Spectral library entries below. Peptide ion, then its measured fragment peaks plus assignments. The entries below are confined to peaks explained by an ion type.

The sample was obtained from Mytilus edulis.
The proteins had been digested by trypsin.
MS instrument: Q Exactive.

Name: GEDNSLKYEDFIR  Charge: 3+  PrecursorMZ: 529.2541
120.081;100 "immonium F"
136.075;24 "immonium Y"
158.092;4 "y1-17"
159.076;15 "a2"
175.118;29 "y1"
187.071;11 "b2"
271.176;8 "y2-17"
288.202;23 "y2"
435.270;15 "y3"
550.298;15 "y4"
679.339;11 "y5"
842.402;36 "y6"
970.498;15 "y7"
Posterior probability: 99%

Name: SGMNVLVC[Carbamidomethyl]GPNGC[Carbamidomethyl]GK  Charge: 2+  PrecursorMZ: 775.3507
129.102;15 "y1-18"
130.086;4 "y1-17"
147.112;6 "y1"
186.123;12 "y2-18"
204.133;3 "y2"
213.160;4 "int. VL"
214.118;10 "int. NV"
246.090;13 "int. MN"
276.102;6 "b3"
303.111;3 "int. GMN"
364.162;5 "y3"
373.119;6 "b4-17"
390.144;22 "b4"
421.185;17 "y4"
461.217;5 "a5"
472.185;26 "b5-17"
486.178;4 "int. PNGC[Carbamidomethyl]G"
489.213;34 "b5"
535.230;5 "y5"
584.284;4 "b6-18"
585.269;12 "b6-17"
602.293;14 "b6"
615.248;12 "y6-17"
632.279;26 "y6"
672.275;12 "y7-17"
689.304;63 "y7"
832.303;19 "y8-17"
849.332;100 "y8"
948.401;64 "y9"
1061.486;78 "y10"
1274.581;9 "y12"
Posterior probability: 99%

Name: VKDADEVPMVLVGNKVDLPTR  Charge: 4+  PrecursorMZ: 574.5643
175.118;25 "y1"
185.164;23 "int. VL-28"
187.070;9 "int. DA"
201.104;25 "int. PM-28"
201.123;9 "int. EV-28"
213.159;18 "int. VL"
229.099;47 "int. PM"
229.118;9 "int. EV"
231.114;9 "int. MV"
235.143;16 "y4-17^2+"
245.076;9 "int. DE"
302.097;8 "int. DAD"
328.167;35 "int. VPM"
356.191;20 "y3-17"
373.218;34 "y3"
399.233;10 "int. VGNK"
414.749;11 "y7^2+"
431.138;17 "int. DADE"
441.253;18 "int. PMVL"
486.302;100 "y4"
500.282;22 "y9^2+"
529.256;13 "b5"
549.816;48 "y10^2+"
599.309;11 "b11^2+"
601.328;76 "y5"
606.357;33 "y11^2+"
640.289;10 "b6-18"
655.890;25 "y12^2+"
658.301;42 "b6"
700.396;62 "y6"
721.404;11 "y13^2+"
729.373;8 "a7"
739.355;10 "b7-18"
757.371;47 "b7"
769.935;22 "y14^2+"
828.487;16 "y7"
942.534;13 "y8"
982.526;10 "y9-17"
985.461;21 "b9"
999.554;73 "y9"
1098.622;35 "y10"
1211.712;20 "y11"
Posterior probability: 99%

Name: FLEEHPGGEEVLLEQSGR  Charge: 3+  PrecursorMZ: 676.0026
158.092;8 "y1-17"
175.119;19 "y1"
185.164;9 "int. VL-28"
213.159;7 "int. VL"
215.138;38 "int. LE-28"
232.139;8 "y2"
233.164;30 "a2"
243.133;75 "int. LE"
261.158;8 "b2"
319.171;16 "y3"
341.143;6 "int. PGGE"
356.217;22 "int. LLE"
396.150;9 "int. EEH"
429.223;8 "y4-18"
447.230;36 "y4"
470.186;13 "int. PGGEE"
558.260;9 "y5-18"
576.272;79 "y5"
628.306;14 "a5"
656.303;26 "b5"
689.356;100 "y6"
745.368;7 "y14-18^2+"
802.442;56 "y7"
901.504;9 "y8"
978.423;7 "b9-18"
996.440;14 "b9"
1097.489;10 "a10"
1125.481;61 "b10"
1224.548;37 "b11"
1337.635;15 "b12"
1370.682;25 "y13"
Posterior probability: 99%

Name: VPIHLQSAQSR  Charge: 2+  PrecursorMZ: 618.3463
86.096;69 "immonium L/I"
101.071;7 "immonium Q"
110.071;97 "immonium H"
158.092;7 "y1-17"
169.133;15 "a2"
175.119;47 "y1"
197.128;33 "b2"
200.102;5 "int. AQ"
223.154;24 "int. IH-28"
251.150;35 "int. IH"
348.202;16 "int. PIH"
419.274;6 "a4"
447.270;8 "b4"
455.237;8 "y8-17^2+"
463.742;70 "y8^2+"
520.285;17 "y9^2+"
548.278;30 "y5"
559.802;5 "y10-18^2+"
568.808;42 "y10^2+"
658.324;16 "y6-18"
659.312;19 "y6-17"
676.334;85 "y6"
789.417;100 "y7"
926.480;52 "y8"
1039.545;16 "y9"
1136.604;8 "y10"
Posterior probability: 99%